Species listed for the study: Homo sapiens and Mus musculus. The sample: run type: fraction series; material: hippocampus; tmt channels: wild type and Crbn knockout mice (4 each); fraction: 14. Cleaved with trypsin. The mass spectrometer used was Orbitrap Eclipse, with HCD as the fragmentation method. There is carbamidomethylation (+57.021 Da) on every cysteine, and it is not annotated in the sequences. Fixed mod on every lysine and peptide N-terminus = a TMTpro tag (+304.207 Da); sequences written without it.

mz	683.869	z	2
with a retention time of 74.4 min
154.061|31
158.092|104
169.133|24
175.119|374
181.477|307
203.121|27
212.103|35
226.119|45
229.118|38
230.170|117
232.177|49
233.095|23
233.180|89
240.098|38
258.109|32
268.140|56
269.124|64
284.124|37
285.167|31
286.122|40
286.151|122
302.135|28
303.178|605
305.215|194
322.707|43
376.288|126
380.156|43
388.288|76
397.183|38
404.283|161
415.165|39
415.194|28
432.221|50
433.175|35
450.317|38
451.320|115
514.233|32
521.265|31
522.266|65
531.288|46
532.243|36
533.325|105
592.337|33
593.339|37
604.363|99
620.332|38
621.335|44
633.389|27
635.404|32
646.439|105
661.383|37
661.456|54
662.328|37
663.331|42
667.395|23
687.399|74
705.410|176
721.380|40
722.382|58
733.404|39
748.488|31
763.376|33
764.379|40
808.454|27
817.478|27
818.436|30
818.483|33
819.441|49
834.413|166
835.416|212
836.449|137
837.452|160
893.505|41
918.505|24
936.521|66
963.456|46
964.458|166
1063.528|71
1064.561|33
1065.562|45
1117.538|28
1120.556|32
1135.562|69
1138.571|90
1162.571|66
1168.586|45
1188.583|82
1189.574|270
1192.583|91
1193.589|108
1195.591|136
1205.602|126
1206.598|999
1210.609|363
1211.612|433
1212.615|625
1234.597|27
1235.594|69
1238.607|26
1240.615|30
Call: VEATMVEQR (confidence 0.99)
Modifications: only the fixed ones
Elemental formula: C51[13C]7H100N14[15N]2O19S
Explained intensity: 30%
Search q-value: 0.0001
From protein: Small ribosomal subunit protein uS5m (Mrps5, Q99N87)
Location: 170-178
Fragment matches:
y1	175.119
y2	303.178
y3	432.221
y4	531.288
y5	662.328
y6	763.376
y7	834.413
y8	963.456
b1	404.283
b2	533.325
b3	604.363
b4	705.410
b5	836.449
b7	1064.561
y1-NH3	158.092
y2-H2O	285.167
y2-NH3	286.151
y3-NH3	415.194
b4-H2O	687.399
b5-H2O	818.436
a1	376.288
a5	808.454
int. EAT-H2O	284.124
int. EAT	302.135
int. EATM	433.175
whole tag	305.215